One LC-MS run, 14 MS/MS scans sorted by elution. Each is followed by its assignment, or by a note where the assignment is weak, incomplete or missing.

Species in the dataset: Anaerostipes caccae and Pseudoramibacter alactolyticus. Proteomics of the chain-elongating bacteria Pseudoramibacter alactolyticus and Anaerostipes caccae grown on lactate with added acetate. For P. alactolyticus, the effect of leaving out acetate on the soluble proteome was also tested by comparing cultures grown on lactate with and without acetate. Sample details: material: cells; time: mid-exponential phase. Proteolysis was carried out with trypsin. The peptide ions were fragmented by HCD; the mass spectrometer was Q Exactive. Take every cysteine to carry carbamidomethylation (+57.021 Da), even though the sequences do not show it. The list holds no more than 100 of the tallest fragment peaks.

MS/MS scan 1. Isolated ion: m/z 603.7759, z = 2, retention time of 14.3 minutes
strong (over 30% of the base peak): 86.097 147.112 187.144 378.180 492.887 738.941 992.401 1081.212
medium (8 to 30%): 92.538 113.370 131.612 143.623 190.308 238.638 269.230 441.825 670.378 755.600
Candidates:
#1 ITGNDAEQCAK, more likely than not, 65%
Matched peaks: 147.11 y1, 378.18 y3, 992.40 y9, 187.14 a2, 86.10 imm L/I

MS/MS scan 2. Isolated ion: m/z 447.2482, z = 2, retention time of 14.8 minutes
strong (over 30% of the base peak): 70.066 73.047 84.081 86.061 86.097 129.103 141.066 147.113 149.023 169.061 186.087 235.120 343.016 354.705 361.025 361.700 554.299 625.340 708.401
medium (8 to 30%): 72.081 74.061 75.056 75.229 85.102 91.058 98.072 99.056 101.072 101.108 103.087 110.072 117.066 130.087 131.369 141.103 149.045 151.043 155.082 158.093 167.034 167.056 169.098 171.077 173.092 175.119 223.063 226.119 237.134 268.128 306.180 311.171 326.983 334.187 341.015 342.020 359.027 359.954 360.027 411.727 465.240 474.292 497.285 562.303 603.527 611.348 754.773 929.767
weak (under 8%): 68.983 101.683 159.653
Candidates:
#1 ANPHVLDK, more likely than not, 80%
Matched peaks: 147.11 y1, 474.29 y4, 611.35 y5, 306.18 y5(2+), 708.40 y6, 354.71 y6(2+), 411.73 y7(2+), 186.09 b2, 129.10 y1-H2O, 130.09 y1-NH3, 169.06 b2-NH3, 158.09 a2, 334.19 int. PHV, 70.07 imm P, 72.08 imm V, 84.08 imm K-NH3, 86.10 imm L/I, 101.11 imm K, 110.07 imm H

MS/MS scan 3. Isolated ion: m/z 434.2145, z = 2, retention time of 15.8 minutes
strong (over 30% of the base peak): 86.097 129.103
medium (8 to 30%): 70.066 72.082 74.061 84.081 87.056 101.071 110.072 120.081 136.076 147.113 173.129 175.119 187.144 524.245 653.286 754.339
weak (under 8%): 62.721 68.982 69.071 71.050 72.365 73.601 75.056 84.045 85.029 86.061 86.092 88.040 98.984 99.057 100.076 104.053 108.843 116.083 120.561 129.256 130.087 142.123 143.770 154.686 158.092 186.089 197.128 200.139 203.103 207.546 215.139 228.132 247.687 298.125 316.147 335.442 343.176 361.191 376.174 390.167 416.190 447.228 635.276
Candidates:
#1 ITEYADR, more likely than not, 75%
Matched peaks: 175.12 y1, 524.25 y4, 653.29 y5, 754.34 y6, 215.14 b2, 158.09 y1-NH3, 343.18 y3-H2O, 635.28 y5-H2O, 197.13 b2-H2O, 187.14 a2, 74.06 imm T, 84.05 imm E-H2O, 86.10 imm L/I, 88.04 imm D, 136.08 imm Y

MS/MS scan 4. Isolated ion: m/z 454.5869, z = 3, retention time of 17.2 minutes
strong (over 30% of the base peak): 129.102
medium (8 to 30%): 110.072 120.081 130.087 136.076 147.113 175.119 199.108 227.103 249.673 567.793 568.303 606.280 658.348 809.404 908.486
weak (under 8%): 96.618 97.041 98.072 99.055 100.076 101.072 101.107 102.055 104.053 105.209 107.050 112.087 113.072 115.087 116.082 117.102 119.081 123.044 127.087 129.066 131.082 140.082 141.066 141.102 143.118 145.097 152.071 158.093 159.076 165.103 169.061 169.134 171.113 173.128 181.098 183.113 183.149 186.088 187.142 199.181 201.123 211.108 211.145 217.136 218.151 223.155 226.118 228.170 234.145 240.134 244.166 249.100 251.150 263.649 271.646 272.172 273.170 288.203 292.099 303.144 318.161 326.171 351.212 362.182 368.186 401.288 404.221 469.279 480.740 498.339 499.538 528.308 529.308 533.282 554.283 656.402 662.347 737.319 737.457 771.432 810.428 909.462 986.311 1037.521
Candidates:
#1 VKPEVFTREEK, highly likely, 90%
Matched intensity: 33%; Bonds covered: 6 of 10; Taxon: Anaerostipes caccae
Matched peaks: 147.11 y1, 662.35 y5, 809.40 y6, 908.49 y7, 1037.52 y8, 567.79 y9(2+), 228.17 b2, 129.10 y1-H2O, 130.09 y1-NH3, 211.15 b2-NH3, 101.11 imm K, 102.06 imm E, 112.09 imm R-NH3, 120.08 imm F

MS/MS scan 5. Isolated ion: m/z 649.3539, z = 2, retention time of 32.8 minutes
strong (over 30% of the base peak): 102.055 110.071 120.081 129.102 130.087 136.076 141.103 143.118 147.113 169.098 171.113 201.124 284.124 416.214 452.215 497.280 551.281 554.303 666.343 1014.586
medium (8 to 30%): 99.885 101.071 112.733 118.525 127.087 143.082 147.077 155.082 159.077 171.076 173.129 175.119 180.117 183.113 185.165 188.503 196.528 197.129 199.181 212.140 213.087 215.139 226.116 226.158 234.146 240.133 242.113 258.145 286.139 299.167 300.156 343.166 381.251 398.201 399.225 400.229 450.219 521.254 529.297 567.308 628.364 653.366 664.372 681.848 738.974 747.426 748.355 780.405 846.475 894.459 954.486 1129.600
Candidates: unknown

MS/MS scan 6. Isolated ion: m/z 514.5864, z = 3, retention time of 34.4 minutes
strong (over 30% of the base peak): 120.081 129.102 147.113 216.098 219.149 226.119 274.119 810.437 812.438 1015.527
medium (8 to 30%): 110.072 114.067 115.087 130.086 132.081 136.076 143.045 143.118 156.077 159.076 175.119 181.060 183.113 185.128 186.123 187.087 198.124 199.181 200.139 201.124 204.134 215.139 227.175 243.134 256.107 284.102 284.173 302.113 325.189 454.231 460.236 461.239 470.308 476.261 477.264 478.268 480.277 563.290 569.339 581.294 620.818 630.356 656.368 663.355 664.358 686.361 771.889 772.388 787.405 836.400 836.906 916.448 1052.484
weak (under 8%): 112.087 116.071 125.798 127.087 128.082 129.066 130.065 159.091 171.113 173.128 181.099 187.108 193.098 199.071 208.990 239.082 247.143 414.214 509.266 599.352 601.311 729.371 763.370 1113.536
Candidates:
#1 DWPQVEMSAHTLK, almost certain, 98%
Matched intensity: 28%; Bonds covered: 7 of 12; Taxon: Anaerostipes caccae
Matched peaks: 147.11 y1, 569.34 y5, 656.37 y6, 787.41 y7, 916.45 y8, 1015.53 y9, 620.82 y11(2+), 414.21 y11(3+), 302.11 b2, 129.10 y1-H2O, 130.09 y1-NH3, 563.29 y10-H2O(2+), 284.10 b2-H2O, 274.12 a2, 454.23 int. PQVE, 110.07 imm H, 159.09 imm W

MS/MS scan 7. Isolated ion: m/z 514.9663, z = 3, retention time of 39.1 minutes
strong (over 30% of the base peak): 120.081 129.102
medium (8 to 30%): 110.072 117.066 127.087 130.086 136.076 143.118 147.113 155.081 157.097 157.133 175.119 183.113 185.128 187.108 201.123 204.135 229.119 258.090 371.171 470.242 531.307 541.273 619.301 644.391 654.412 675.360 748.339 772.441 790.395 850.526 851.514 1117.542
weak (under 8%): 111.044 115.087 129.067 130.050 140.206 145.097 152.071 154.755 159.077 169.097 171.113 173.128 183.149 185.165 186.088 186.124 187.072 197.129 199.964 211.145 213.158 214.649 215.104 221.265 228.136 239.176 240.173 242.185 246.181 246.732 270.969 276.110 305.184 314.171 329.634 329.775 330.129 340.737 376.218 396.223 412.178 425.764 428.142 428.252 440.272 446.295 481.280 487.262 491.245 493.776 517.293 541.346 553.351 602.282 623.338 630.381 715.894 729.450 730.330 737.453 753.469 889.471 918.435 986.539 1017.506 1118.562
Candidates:
#1 IALKDLVDNDTVVK, almost certain, 98%
Matched intensity: 27%; Bonds covered: 9 of 13; Taxon: Anaerostipes caccae
Matched peaks: 147.11 y1, 246.18 y2, 173.13 y3(2+), 446.30 y4, 675.36 y6, 790.40 y7, 889.47 y8, 623.34 y11(2+), 185.13 b2, 654.41 b6, 129.10 y1-H2O, 130.09 y1-NH3, 214.65 y4-H2O(2+), 157.13 a2
Probably mixed in: GVPCLVAVEQDATGK (3+, m/z 515.27): 157.10 b2, 204.14 y2, 305.18 y3, 376.22 y4, 491.25 y5, 619.30 y6

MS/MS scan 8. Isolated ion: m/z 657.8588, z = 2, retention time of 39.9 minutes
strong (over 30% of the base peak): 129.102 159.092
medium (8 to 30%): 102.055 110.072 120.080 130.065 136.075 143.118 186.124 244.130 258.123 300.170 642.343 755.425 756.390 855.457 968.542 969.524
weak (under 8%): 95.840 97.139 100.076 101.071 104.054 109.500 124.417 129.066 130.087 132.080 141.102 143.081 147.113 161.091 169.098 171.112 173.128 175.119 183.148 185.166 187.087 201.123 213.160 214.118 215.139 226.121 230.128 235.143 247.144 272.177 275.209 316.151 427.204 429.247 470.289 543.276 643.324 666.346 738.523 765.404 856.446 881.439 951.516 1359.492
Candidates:
#1 NVKEEGVVLWAA, more likely than not, 75%
Matched peaks: 161.09 y2, 214.12 b2, 756.39 b7, 855.46 b8, 968.54 b9, 143.08 y2-H2O, 951.52 b9-NH3, 186.12 a2, 102.06 imm E, 159.09 imm W

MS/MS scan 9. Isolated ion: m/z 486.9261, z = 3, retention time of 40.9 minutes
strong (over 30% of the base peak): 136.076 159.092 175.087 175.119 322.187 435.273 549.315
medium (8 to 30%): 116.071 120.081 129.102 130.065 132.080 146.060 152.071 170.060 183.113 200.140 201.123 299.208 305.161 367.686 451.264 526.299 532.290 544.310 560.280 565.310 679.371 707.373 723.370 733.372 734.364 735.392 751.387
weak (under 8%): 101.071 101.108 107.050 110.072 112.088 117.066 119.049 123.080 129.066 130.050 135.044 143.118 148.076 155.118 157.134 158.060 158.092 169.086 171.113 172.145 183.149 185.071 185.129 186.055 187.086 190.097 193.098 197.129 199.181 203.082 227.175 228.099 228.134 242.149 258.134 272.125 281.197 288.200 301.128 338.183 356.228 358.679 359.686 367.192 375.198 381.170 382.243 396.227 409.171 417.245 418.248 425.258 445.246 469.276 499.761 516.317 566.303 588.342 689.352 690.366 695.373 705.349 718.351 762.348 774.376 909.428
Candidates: none found

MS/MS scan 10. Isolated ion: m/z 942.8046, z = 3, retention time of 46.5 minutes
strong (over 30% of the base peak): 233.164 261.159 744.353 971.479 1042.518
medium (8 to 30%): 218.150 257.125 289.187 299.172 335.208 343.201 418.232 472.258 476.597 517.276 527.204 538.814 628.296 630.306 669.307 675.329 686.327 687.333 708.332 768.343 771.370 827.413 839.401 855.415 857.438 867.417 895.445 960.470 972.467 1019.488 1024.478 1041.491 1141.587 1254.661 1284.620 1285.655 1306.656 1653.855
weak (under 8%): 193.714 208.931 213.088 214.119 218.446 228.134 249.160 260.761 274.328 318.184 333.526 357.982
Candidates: unassigned

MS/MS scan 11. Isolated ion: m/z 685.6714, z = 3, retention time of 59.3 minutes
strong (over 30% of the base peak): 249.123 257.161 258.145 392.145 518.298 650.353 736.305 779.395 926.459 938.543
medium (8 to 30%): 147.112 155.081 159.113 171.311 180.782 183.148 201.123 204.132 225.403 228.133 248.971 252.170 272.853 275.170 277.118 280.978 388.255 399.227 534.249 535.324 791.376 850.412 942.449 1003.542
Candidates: no reliable match

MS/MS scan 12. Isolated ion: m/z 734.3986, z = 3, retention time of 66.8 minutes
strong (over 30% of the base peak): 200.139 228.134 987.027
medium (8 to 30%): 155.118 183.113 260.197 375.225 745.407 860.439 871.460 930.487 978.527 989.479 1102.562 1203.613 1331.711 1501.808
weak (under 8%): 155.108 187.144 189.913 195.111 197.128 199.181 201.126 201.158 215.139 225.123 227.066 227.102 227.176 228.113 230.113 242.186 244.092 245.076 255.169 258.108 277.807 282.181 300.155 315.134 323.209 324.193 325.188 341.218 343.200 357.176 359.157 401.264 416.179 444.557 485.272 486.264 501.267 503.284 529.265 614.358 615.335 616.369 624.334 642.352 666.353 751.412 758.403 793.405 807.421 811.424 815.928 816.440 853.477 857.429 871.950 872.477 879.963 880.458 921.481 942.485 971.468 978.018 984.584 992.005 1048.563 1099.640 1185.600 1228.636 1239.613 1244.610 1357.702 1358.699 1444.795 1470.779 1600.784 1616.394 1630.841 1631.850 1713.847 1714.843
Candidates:
#1 NILTQEGLKTLEDELQDLK picked at isotope +1, highly likely, 90%
Matched intensity: 76%; Bonds covered: 16 of 18
Matched peaks: 260.20 y2, 375.23 y3, 503.28 y4, 616.37 y5, 745.41 y6, 860.44 y7, 989.48 y8, 1102.56 y9, 1203.61 y10, 1331.71 y11, 666.35 y11(2+), 1444.80 y12, 1501.81 y13, 751.41 y13(2+), 1630.84 y14, 815.93 y14(2+), 879.96 y15(2+), 930.49 y16(2+), 987.03 y17(2+), 228.13 b2, 341.22 b3, 242.19 y2-H2O, 485.27 y4-H2O, 971.47 y8-H2O, 1185.60 y10-H2O, 807.42 y14-NH3(2+), 921.48 y16-H2O(2+), 978.02 y17-H2O(2+), 978.53 y17-NH3(2+), 323.21 b3-H2O, 324.19 b3-NH3, 200.14 a2, 187.14 int. LT-CO, 197.13 int. LT-H2O, 199.18 int. IL-CO, 215.14 int. LT, 227.07 int. ED-H2O, 227.18 int. IL, 230.11 int. TQ, 244.09 int. QD, 245.08 int. ED, 258.11 int. QE, 300.16 int. EGL, 325.19 int. LTQ-H2O, 343.20 int. LTQ, 357.18 int. LQD, 359.16 int. TQE, 416.18 int. TQEG, 880.46 y15(2+) isotope, 1631.85 y14 isotope

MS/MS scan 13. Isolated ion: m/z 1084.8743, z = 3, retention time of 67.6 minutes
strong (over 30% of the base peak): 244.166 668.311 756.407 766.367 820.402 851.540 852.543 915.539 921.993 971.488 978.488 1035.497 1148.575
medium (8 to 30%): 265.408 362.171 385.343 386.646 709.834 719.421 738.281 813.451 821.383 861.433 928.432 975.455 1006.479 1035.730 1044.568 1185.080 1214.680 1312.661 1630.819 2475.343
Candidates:
#1 ITAAM(ox)DKLDDGDGVLVFVDILGGTPSNTVM(ox)R, about even, 60%
Matched peaks: 362.17 y6(2+), 820.40 y7, 1035.50 y10, 1148.58 y11, 861.43 y16(2+), 709.83 b14(2+), 766.37 b15(2+), 1630.82 b16, 756.41 y7-CH4SO, 971.49 y10-CH4SO

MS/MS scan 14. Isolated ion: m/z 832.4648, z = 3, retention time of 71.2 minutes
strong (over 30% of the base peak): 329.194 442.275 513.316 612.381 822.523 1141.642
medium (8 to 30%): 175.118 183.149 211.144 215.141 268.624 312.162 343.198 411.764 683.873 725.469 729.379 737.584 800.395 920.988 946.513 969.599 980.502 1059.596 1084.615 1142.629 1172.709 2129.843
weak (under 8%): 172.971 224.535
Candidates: no confident match